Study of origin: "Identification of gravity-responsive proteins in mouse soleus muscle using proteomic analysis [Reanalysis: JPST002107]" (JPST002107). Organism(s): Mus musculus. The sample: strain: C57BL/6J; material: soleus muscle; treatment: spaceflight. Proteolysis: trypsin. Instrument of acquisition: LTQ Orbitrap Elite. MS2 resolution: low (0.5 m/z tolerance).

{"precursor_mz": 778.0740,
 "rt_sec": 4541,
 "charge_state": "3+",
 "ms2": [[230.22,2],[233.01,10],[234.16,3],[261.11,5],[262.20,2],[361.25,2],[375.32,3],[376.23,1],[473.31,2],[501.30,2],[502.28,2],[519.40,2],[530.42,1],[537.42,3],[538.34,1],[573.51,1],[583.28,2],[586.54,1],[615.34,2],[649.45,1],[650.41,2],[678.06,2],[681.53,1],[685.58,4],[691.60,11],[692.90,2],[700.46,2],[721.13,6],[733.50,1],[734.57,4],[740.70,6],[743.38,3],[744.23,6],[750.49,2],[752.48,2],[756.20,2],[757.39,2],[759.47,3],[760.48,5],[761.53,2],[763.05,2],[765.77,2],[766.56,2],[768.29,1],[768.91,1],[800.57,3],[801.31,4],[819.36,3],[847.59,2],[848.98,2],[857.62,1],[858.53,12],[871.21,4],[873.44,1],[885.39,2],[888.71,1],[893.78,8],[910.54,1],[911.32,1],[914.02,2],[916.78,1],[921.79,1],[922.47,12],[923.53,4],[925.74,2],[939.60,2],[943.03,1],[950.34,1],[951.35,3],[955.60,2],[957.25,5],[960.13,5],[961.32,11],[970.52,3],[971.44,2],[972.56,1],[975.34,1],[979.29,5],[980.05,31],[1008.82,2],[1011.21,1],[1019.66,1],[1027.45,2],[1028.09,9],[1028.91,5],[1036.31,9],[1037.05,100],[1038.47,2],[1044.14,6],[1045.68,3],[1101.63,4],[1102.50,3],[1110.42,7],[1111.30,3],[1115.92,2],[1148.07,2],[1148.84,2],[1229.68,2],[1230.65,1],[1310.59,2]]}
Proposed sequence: IFNN(+0.98)GADLSGITEENAPLKLSK (40%); IFNNGADLSGITEEN(+0.98)APLKLSK (40%); IFN(+0.98)NGADLSGITEENAPLKLSK (10%)
The doubt is over which residue is modified.
Measured neutral mass: 2331.200 Da
Ions assigned, assuming the first:
- 1229.68: y11
- 800.57: y15(2+)
- 893.78: y17(2+)
- 922.47: y18(2+)
- 1036.31: y20(2+)
- 261.11: b2
- 375.32: b3
- 233.01: a2
- 691.60: y20(3+) or y13-H2O(2+)
- 1230.65: y11+i